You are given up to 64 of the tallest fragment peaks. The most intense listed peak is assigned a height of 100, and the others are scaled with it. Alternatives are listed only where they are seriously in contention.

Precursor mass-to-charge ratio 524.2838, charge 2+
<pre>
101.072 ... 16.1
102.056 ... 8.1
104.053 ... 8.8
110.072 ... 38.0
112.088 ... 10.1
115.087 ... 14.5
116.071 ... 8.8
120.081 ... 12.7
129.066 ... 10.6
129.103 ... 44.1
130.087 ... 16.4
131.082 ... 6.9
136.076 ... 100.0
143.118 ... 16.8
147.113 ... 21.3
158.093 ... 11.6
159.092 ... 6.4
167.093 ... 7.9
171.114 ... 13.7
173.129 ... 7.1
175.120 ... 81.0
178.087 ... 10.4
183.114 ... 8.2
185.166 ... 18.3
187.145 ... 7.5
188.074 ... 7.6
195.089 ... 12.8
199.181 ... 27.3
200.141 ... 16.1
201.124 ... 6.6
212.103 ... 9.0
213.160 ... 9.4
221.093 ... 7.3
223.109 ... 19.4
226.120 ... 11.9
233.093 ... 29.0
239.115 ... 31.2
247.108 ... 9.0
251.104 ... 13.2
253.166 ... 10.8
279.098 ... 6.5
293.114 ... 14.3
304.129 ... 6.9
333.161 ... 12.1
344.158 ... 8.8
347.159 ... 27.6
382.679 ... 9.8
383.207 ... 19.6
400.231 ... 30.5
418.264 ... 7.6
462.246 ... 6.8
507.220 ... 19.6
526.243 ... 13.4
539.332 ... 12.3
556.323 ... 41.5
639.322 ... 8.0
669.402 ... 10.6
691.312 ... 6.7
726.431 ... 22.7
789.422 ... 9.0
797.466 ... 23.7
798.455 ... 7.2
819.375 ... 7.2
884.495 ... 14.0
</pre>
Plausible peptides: {"YSAGLGVPQR": "99%"}
Elemental formula: C46H74N14O14
Precursor mass error: +2.1 ppm
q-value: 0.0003
From protein: MAP kinase activator (NCU06593, Q7S9S2)
Protein's organism: Neurospora crassa
Measured neutral mass: 1046.553 Da
Order taken from the database: G6-V7, P8-Q9
Interpreted peaks:
<pre>
101.072 ... 16.1 = imm(Q)
102.056 ... 8.1 = unknown
104.053 ... 8.8 = unknown
110.072 ... 38.0 = unknown
112.088 ... 10.1 = imm(R-NH3)
115.087 ... 14.5 = unknown
116.071 ... 8.8 = unknown
120.081 ... 12.7 = unknown
129.066 ... 10.6 = unknown
129.103 ... 44.1 = unknown
130.087 ... 16.4 = unknown
131.082 ... 6.9 = unknown
136.076 ... 100.0 = imm(Y)
143.118 ... 16.8 = unknown
147.113 ... 21.3 = unknown
158.093 ... 11.6 = y1-NH3
159.092 ... 6.4 = unknown
167.093 ... 7.9 = unknown
171.114 ... 13.7 = unknown
173.129 ... 7.1 = unknown
175.120 ... 81.0 = y1
178.087 ... 10.4 = unknown
183.114 ... 8.2 = unknown
185.166 ... 18.3 = unknown
187.145 ... 7.5 = unknown
188.074 ... 7.6 = unknown
195.089 ... 12.8 = unknown
199.181 ... 27.3 = unknown
200.141 ... 16.1 = unknown
201.124 ... 6.6 = unknown
212.103 ... 9.0 = unknown
213.160 ... 9.4 = unknown
221.093 ... 7.3 = unknown
223.109 ... 19.4 = a2
226.120 ... 11.9 = unknown
233.093 ... 29.0 = b2-H2O
239.115 ... 31.2 = unknown
247.108 ... 9.0 = unknown
251.104 ... 13.2 = b2
253.166 ... 10.8 = unknown
279.098 ... 6.5 = unknown
293.114 ... 14.3 = unknown
304.129 ... 6.9 = b3-H2O
333.161 ... 12.1 = unknown
344.158 ... 8.8 = unknown
347.159 ... 27.6 = unknown
382.679 ... 9.8 = unknown
383.207 ... 19.6 = y3-NH3
400.231 ... 30.5 = y3
418.264 ... 7.6 = unknown
462.246 ... 6.8 = unknown
507.220 ... 19.6 = unknown
526.243 ... 13.4 = unknown
539.332 ... 12.3 = unknown
556.323 ... 41.5 = y5
639.322 ... 8.0 = unknown
669.402 ... 10.6 = y6
691.312 ... 6.7 = unknown
726.431 ... 22.7 = y7
789.422 ... 9.0 = unknown
797.466 ... 23.7 = y8
798.455 ... 7.2 = unknown
819.375 ... 7.2 = unknown
884.495 ... 14.0 = y9
</pre>

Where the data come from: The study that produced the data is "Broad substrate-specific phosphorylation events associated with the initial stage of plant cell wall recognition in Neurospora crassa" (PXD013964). The sample originates from Neurospora crassa. Sample conditions: strain: FGSC 2489; genotype: wild type; medium: Vogel's salts, pre-grown on 2% sucrose; treatment: cellobiose; dose: 0.5%; time: 2 minute. Cleavage enzyme: trypsin. Instrument for these spectra: Q Exactive.